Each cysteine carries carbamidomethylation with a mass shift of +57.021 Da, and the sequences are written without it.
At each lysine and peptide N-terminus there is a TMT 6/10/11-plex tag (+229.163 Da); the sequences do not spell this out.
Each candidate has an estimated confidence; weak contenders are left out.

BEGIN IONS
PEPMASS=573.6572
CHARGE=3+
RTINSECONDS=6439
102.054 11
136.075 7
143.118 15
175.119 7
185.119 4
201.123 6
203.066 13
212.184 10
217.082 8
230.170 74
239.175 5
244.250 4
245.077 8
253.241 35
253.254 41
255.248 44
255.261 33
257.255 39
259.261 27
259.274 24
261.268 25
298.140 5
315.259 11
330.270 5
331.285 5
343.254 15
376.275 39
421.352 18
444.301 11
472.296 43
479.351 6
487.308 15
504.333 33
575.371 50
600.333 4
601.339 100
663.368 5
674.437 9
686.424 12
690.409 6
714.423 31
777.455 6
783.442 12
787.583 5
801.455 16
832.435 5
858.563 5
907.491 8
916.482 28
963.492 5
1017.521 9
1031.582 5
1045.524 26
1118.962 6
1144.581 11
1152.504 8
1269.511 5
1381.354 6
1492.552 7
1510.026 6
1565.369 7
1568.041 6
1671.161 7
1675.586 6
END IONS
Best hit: LEEISN[+0.9840]EVAQK
Probability correct: 99%
Also possible: none
Mods: deamidation on N6; Molecular formula: C69[13C]8H129N15[15N]2O26; Calculated mass: 1717.9504 Da; Mass error: -0.4 ppm; Bond coverage: 10 of 10; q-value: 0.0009
Marked peaks: 376.28 y1, 504.33 y2, 575.37 y3, 674.44 y4, 343.25 b1, 472.30 b2, 601.34 b3, 714.42 b4, 801.46 b5, 916.48 b6, 1045.52 b7, 487.31 y2-NH3, 783.44 b5-H2O, 315.26 a1, 444.30 a2, 686.42 a4, 201.12 internal IS, 203.07 internal SN[+0.9840], 217.08 internal N[+0.9840]E-CO, 245.08 internal N[+0.9840]E, 102.05 Imm-E, 230.17 cleaved tag

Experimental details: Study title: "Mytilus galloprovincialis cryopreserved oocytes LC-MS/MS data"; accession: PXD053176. The sample originates from Mytilus galloprovincialis. Sample conditions: material: oocytes; multiplexed conditions: seawater control, DMSO 1.5 M, ethylene glycol 1.5 M, each cryoprotectant with flash freezing or monitored slow freezing; fraction: 2. The digest was prepared with trypsin. MS used: LTQ Orbitrap Elite.